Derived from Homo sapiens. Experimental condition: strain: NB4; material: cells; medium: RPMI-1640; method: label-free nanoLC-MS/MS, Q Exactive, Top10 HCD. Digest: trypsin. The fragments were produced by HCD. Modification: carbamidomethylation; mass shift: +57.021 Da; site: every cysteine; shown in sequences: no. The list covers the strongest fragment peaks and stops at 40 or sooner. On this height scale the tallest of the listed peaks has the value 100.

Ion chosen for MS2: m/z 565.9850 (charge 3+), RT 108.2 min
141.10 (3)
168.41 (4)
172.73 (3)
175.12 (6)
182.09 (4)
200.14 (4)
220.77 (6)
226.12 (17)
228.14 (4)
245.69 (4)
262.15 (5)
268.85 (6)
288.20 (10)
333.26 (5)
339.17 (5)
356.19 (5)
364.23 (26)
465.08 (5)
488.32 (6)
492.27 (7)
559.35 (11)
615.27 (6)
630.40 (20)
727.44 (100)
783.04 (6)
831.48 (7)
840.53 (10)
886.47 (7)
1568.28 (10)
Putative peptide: (+43.01)-SLEQNIQLPAALLSR
ID confidence: confident, 99%
Chemical formula: C73H126N22O24; Monoisotopic mass: 1694.9315 Da; Precursor mass error: +1.0 ppm; Bonds covered: 8 of 14; Protein: DNA replication licensing factor MCM7 (MCM7, P33993); Location: 500-514; Measured neutral mass: 1694.933 Da; Order not fixed by the main ion series: S1-N5, I6-Q7
Interpreted peaks:
175.12  y1
226.12  b2-H2O
262.15  y2
356.19  internal QNI
364.23  y7^2+
488.32  y4
559.35  y5
615.27  b5
630.40  y6
727.44  y7
840.53  y8